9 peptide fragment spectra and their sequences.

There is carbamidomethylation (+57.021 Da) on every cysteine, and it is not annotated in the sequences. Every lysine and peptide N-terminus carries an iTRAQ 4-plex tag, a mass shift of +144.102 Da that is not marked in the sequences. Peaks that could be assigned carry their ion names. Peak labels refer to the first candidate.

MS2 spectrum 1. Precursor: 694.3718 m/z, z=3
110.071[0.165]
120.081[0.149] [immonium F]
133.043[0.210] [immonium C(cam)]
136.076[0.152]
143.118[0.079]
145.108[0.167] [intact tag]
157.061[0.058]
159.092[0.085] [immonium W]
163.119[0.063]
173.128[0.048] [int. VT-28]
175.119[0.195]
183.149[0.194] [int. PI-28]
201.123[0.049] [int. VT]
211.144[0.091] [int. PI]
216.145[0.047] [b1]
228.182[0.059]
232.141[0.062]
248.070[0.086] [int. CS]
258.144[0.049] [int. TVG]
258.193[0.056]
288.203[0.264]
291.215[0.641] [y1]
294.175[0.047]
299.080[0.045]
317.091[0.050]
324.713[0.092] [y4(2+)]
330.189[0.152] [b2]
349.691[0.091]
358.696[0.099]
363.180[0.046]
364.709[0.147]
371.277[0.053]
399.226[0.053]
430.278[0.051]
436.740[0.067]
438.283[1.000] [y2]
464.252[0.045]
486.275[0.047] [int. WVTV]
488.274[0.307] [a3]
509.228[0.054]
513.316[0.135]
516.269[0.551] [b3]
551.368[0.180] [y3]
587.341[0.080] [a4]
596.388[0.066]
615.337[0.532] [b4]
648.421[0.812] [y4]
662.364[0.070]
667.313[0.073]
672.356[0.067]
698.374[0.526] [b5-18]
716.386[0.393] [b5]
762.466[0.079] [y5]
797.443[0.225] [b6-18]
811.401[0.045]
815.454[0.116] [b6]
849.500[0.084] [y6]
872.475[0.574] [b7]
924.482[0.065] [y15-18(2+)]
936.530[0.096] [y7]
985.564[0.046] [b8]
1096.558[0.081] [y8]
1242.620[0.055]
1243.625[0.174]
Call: ANWVTVGICSSNPIFK (confidence 99%)
Residues the ladder does not order: none

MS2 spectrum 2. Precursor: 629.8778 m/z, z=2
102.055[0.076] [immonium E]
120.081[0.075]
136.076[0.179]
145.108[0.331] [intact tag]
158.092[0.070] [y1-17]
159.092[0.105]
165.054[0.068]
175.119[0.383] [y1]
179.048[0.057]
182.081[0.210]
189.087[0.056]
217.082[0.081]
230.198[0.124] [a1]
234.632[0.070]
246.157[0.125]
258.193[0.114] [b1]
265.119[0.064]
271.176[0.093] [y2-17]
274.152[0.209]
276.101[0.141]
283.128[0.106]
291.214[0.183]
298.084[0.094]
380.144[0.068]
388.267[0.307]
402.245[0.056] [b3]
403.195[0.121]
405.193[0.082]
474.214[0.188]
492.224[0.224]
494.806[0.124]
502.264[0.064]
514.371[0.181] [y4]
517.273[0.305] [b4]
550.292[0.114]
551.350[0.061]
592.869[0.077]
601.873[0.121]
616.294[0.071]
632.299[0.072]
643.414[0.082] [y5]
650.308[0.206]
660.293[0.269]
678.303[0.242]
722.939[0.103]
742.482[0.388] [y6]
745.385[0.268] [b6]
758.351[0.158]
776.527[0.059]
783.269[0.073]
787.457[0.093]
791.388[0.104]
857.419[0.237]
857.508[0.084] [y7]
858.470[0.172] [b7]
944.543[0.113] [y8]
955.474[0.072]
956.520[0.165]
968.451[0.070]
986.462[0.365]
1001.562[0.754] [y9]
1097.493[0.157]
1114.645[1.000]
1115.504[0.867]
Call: LGSDVELLLR (confidence 99%)
Residues the ladder does not order: none

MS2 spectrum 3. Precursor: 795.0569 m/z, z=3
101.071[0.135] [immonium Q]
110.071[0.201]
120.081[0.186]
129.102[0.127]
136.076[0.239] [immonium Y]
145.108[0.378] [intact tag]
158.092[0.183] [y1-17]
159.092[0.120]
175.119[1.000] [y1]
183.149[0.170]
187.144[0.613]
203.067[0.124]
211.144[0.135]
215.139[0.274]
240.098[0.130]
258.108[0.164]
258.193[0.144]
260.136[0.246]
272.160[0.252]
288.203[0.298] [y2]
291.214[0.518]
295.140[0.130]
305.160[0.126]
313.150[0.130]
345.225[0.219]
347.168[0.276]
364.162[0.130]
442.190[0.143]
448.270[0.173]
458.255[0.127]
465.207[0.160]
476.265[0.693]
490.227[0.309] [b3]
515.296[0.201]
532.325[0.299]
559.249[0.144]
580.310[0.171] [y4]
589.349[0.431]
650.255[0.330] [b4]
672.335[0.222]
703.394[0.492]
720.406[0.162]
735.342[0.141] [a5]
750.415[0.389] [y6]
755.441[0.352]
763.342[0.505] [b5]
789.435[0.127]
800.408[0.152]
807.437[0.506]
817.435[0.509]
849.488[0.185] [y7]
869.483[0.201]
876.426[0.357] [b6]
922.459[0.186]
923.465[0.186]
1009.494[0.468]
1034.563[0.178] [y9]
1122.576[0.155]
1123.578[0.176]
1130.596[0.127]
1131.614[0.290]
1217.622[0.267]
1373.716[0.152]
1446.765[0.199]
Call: ETDCLLVGDSDGQVAVYELR (confidence 99%)
Residues the ladder does not order: E1-D3, V7-D11, G12-Q13, A15-V16, Y17-E18

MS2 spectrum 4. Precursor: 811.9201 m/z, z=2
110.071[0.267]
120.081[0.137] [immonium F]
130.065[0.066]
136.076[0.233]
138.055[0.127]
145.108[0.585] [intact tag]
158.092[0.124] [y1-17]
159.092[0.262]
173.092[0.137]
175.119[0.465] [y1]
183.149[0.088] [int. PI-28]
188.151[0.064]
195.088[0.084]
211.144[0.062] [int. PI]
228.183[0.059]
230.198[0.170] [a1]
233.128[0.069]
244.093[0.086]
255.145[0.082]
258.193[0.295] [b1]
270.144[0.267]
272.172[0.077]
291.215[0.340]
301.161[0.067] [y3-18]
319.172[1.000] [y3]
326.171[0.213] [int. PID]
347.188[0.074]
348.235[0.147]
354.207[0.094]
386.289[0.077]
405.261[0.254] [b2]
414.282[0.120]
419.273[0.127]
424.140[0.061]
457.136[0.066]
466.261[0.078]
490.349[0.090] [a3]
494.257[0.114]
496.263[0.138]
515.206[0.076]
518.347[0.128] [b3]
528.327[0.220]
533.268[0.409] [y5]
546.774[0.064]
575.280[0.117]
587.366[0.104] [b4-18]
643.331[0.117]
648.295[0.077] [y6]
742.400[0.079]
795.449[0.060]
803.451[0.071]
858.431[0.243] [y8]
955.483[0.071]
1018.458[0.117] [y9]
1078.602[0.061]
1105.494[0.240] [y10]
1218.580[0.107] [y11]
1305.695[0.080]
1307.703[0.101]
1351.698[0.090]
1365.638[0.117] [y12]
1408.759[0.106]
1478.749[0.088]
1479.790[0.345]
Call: LFLSCPIDVDGSR (confidence 99%)
Residues the ladder does not order: P6-I7, V9-D10, G11-S12

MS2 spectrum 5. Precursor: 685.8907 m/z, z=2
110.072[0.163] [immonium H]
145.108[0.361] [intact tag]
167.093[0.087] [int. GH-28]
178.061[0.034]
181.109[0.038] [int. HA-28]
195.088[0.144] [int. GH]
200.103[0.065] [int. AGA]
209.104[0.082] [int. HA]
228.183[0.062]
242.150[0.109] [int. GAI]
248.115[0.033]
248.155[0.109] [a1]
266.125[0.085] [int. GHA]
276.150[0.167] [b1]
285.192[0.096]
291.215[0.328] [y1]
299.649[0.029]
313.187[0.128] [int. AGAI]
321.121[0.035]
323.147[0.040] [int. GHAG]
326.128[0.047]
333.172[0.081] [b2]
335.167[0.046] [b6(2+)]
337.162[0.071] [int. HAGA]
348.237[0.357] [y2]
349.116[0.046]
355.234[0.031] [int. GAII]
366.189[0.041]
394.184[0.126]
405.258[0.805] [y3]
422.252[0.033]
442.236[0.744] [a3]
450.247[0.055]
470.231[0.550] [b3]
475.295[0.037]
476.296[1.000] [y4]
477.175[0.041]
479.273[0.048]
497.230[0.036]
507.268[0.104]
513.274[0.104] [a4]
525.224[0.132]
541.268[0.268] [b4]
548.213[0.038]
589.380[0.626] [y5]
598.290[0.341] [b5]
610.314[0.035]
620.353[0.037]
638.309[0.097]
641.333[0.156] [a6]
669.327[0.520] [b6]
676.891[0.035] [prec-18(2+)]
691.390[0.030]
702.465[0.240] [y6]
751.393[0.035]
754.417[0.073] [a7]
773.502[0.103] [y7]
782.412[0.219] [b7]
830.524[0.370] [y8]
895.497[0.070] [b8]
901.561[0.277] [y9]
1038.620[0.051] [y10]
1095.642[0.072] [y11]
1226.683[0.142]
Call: MGHAGAIIAGGK (confidence 99%)
Residues the ladder does not order: none

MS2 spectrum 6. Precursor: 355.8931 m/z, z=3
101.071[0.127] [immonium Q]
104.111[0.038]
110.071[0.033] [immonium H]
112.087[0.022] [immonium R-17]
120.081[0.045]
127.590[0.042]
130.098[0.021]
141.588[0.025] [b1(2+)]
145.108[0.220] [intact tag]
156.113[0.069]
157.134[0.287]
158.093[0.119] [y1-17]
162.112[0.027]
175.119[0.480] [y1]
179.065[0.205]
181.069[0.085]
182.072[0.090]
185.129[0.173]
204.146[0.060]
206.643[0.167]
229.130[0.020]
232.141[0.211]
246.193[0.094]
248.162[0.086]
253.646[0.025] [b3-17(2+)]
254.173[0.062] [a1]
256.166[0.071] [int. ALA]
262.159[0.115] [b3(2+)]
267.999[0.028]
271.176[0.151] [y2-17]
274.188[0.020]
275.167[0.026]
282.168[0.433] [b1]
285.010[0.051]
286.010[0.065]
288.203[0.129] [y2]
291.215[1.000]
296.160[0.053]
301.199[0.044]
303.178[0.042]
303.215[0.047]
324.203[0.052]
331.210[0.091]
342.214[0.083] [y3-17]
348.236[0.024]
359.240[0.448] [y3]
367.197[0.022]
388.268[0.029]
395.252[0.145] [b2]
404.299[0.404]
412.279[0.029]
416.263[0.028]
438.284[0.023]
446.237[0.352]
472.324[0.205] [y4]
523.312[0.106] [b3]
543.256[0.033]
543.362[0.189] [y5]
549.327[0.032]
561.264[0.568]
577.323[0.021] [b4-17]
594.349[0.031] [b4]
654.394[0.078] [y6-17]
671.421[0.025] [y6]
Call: HIQALAIR (confidence 99%)
Residues the ladder does not order: none

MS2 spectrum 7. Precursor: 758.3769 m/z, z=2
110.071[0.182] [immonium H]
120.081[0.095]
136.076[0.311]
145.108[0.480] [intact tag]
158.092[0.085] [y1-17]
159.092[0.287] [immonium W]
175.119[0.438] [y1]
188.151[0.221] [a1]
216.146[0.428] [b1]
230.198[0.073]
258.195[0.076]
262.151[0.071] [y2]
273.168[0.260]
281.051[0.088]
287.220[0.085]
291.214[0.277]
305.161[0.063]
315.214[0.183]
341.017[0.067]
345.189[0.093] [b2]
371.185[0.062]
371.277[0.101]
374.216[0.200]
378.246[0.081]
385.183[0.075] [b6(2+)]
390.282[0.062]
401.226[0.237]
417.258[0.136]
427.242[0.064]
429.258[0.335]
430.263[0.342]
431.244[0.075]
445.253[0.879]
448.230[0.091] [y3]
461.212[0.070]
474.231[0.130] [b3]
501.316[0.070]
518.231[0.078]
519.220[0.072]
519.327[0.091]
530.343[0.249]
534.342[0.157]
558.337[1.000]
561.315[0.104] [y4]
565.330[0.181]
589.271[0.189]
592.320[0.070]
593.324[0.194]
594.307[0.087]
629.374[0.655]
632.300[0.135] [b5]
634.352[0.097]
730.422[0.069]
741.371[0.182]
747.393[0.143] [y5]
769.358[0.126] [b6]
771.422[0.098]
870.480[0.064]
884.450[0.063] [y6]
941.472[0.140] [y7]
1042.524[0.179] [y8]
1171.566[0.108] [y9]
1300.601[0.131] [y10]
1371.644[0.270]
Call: AEETGHWLWSR (confidence 99%)
Residues the ladder does not order: none

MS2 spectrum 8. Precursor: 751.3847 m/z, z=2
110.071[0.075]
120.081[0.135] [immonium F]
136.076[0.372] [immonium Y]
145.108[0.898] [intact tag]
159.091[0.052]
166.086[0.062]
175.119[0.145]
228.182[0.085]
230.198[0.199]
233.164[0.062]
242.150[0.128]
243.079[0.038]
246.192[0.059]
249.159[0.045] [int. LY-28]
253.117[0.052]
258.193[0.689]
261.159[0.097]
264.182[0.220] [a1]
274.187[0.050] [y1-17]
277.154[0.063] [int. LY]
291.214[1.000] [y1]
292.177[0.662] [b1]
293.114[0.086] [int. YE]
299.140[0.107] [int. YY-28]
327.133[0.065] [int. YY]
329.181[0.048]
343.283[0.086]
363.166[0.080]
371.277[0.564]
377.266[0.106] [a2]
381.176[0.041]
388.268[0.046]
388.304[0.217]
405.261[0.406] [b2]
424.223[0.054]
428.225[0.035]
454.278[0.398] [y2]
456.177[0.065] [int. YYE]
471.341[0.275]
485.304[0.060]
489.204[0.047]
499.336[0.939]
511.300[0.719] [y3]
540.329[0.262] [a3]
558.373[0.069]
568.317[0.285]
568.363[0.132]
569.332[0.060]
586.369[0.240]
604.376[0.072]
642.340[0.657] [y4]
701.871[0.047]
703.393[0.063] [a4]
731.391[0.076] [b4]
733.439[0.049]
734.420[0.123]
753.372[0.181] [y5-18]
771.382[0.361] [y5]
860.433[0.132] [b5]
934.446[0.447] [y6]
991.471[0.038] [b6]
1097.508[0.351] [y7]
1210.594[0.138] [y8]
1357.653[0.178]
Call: FLYYEMGYK (confidence 99%)
Residues the ladder does not order: none

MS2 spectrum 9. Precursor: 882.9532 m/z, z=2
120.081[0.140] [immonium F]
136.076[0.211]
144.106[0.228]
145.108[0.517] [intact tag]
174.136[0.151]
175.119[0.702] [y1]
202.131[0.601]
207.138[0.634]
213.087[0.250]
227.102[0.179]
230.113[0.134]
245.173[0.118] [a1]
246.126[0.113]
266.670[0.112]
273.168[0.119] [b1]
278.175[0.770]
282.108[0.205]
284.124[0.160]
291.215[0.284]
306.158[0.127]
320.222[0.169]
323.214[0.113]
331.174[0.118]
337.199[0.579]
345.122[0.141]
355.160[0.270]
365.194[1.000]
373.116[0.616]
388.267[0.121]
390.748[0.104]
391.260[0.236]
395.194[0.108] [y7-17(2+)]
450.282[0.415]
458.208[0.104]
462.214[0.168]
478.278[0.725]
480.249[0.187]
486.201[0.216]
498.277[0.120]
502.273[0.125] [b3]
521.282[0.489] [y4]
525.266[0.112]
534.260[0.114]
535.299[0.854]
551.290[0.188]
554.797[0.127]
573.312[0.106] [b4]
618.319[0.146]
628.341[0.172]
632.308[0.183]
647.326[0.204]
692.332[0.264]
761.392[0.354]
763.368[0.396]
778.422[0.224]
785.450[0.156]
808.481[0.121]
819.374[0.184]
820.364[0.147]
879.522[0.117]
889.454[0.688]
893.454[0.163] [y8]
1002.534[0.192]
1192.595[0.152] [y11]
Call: QTQAGLESAVDAFQR (confidence 90%)
Residues the ladder does not order: T2-Q3, G5-E7, S8-D11, A12-Q14

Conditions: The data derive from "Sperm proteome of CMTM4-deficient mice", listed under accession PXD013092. Sampled organism(s): Mus musculus. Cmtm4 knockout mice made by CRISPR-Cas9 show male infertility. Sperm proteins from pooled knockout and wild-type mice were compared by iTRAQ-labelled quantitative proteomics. Proteins were proteolysed with trypsin. The instrument used was Q Exactive.